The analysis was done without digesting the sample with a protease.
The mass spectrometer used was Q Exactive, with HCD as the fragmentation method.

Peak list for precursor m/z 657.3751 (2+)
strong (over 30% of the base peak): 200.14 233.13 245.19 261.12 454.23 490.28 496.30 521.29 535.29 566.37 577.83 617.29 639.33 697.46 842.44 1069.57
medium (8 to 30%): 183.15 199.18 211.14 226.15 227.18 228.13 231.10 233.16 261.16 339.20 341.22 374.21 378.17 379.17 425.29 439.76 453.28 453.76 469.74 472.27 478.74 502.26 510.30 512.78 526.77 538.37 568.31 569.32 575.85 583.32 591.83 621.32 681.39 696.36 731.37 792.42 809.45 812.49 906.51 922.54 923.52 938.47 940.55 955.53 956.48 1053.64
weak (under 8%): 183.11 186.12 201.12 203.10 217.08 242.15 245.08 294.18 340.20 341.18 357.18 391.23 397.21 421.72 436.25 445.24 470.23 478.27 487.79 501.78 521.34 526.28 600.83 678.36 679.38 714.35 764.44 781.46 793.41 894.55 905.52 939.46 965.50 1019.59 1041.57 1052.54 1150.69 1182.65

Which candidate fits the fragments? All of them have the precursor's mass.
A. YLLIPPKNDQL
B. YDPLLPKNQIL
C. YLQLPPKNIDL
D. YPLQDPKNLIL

Answer D: YPLQDPKNLIL. Matched b and y ions stand at 4 for A, 7 for B, 4 for C and 20 for D.

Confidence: secure
Interpreted peaks:
617.29  b5
1069.57  b9
535.29  b9++
261.12  b2
697.46  y6
233.13  a2
842.44  b7
566.37  PKNLI internal
245.19  y2
200.14  NL-CO internal
454.23  PLQD internal
526.77  b9-NH3++
453.28  PKNL internal
228.13  NL internal
183.15  PL-CO internal
502.26  b4
1053.64  y9
374.21  b3
211.14  PL internal
226.15  PK internal
591.83  b10++
575.85  y10++
339.20  PLQ internal
922.54  y8-H2O
478.74  b8++
956.48  b8
940.55  y8
938.47  b8-H2O
812.49  y7
923.52  y8-NH3
469.74  b8-H2O++
583.32  b10-NH3++
227.18  y2-H2O
341.22  NLI internal
1052.54  b9-NH3
1182.65  b10
526.28  b9-H2O++
340.20  PKN internal
1150.69  y10
1041.57  a9
470.23  b8-NH3++
421.72  b7++
939.46  b8-NH3
679.38  PLQDPK internal
714.35  b6
242.15  LQ internal
341.18  DPK internal
357.18  LQD internal